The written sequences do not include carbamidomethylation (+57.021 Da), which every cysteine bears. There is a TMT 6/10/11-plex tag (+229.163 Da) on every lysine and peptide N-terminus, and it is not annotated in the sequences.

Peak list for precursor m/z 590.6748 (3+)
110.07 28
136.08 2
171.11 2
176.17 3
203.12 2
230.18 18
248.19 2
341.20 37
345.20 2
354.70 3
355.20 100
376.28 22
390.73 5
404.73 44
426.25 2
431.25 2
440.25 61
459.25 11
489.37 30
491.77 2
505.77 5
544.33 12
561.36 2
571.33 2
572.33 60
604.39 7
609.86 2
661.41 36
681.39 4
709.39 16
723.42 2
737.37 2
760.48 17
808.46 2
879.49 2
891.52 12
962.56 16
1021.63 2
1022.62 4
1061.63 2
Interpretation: DNLHVAMVGDLK
ID confidence: firm
Modified residues: only the fixed ones
Calculated monoisotopic mass: 1768.9911 Da
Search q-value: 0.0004
From protein: Aspartate carbamoyltransferase catalytic subunit (pyrB, P0A788)
Location: 154-165
Species: Escherichia coli
Precursor neutral mass: 1769.003 Da
Specificity: one end was not made by the enzyme
Order taken from the database: none
Fragment matches:
110.07 → immonium H
171.11 → int VA
345.20 → b1
355.20 → b4++
376.28 → y1
404.73 → b5++
431.25 → a2
440.25 → b6++
459.25 → b2
489.37 → y2
505.77 → b7++
544.33 → a3
572.33 → b3
604.39 → y3
661.41 → y4
681.39 → a4
709.39 → b4
760.48 → y5
808.46 → b5
879.49 → b6
891.52 → y6
962.56 → y7
1061.63 → y8

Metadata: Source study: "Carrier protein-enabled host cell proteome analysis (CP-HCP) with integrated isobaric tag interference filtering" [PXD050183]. Biological source: Escherichia coli. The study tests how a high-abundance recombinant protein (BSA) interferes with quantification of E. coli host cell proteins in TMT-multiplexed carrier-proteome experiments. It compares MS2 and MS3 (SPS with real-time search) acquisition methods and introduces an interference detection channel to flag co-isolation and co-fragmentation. The sample: strain: DH5-alpha; material: cell lysate digest; medium: LB broth. Digestion of the proteins employed trypsin. Fragmentation by HCD; spectra measured on Orbitrap Fusion.